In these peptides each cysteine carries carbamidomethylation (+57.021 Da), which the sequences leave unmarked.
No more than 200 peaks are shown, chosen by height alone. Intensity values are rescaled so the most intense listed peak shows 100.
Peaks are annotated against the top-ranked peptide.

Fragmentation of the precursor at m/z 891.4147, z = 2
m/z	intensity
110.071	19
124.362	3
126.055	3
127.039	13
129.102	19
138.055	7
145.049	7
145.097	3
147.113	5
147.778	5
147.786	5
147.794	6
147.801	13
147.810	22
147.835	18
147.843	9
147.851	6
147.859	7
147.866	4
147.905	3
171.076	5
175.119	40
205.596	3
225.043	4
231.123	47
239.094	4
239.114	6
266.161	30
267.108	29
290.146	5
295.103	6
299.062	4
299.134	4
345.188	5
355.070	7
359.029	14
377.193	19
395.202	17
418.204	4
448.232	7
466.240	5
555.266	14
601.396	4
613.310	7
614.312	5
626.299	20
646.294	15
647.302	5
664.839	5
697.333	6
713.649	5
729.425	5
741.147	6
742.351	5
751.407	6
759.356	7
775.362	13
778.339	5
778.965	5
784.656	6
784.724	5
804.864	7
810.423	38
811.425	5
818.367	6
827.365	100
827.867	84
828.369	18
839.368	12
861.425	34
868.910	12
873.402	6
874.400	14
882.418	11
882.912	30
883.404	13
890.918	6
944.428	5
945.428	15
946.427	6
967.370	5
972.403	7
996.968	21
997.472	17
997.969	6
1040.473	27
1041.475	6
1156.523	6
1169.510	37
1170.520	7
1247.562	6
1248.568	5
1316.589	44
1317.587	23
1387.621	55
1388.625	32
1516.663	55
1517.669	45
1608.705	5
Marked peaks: 175.119 y1, 290.146 y2, 418.204 y3, 555.266 y4, 626.299 y5, 697.333 y6, 810.423 y7, 1040.473 y9, 1169.510 y10, 1316.589 y11, 1387.621 y12, 1516.663 y13, 827.365 y14^2, 266.161 b2, 395.202 b3, 466.240 b4, 613.310 b5, 742.351 b6, 972.403 b8, 1156.523 b10, 818.367 y14-18^2, 377.193 b3-18, 448.232 b4-18, 839.368 b7-18, 239.114 internal HE-28, 267.108 internal HE, 110.071 immonium H, 614.312 b5 iso1, 811.425 y7 iso1, 827.867 y14^2 iso1, 828.369 y14^2 iso2, 1041.475 y9 iso1, 1170.520 y10 iso1, 1317.587 y11 iso1, 1388.625 y12 iso1, 1517.669 y13 iso1
Call: KHEAFES[+27.9949]DLAAHQDR, probability 90%
Monoisotopic mass: 1780.8129 Da | Precursor error: +1.1 ppm | Share of listed intensity explained: 59% | Backbone bonds with an ion: 13 of 14 | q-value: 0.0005 | Order not fixed by the main ion series: S7-D8

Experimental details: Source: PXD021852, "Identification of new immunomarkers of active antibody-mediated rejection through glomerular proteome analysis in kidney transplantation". The sample under study is from Homo sapiens. Digestion protease: trypsin. These spectra were measured on Orbitrap Fusion Lumos.